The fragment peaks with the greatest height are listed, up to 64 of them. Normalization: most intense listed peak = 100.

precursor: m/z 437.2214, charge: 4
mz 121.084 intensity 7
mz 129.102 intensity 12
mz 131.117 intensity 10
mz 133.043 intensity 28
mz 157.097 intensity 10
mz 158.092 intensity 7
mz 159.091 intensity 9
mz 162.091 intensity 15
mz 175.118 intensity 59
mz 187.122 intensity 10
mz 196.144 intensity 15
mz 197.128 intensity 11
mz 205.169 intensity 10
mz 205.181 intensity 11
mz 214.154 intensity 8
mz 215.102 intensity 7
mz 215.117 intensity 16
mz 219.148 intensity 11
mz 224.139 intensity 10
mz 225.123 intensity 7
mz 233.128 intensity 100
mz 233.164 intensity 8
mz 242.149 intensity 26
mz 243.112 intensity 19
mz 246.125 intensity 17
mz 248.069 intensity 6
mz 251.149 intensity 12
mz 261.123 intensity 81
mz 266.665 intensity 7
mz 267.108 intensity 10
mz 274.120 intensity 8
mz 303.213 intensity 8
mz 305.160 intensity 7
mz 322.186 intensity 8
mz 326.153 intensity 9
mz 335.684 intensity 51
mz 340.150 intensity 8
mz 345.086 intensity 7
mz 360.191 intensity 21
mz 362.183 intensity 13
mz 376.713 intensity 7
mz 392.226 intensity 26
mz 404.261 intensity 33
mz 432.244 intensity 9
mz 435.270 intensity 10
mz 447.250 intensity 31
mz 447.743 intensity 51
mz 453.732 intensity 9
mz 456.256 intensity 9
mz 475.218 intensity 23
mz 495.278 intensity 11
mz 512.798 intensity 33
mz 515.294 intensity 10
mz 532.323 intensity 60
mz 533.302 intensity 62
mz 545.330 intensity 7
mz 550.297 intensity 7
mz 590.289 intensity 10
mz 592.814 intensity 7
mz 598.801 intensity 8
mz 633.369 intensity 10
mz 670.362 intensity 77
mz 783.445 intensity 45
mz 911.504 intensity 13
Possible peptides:
* [+42.0106]-AFVDSC[+57.0215]LQLHETKR: 85%
Calculated monoisotopic mass: 1744.8567 Da
Precursor error: -0.1 ppm
Explained intensity: 70%
Cleavages seen: 12 of 13
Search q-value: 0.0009
Peak assignments:
mz,ion
133.043,imm(C(cam))
158.092,y1-NH3
175.118,y1
214.154,internal LQ-CO
215.102,internal VD
233.128,a2
242.149,internal LQ
243.112,b2-H2O
246.125,internal C[+57.0215]L-CO
248.069,internal SC[+57.0215]
251.149,internal LH
261.123,b2
267.108,internal HE
274.120,internal C[+57.0215]L
303.213,y2
335.684,y5²⁺
360.191,b3
392.226,y6²⁺
404.261,y3
447.250,y7-H2O²⁺
447.743,y7-NH3²⁺
456.256,y7²⁺
475.218,b4
512.798,y8²⁺
515.294,y4-H2O
533.302,y4
592.814,y9²⁺
670.362,y5
783.445,y6
911.504,y7

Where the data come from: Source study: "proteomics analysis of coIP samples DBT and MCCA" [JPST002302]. Derived from Mus musculus. Experimental condition: treatment: anti-MCCA antibody pull-down. The digest was prepared with trypsin. For these measurements the instrument was Q Exactive and fragmentation was done by HCD.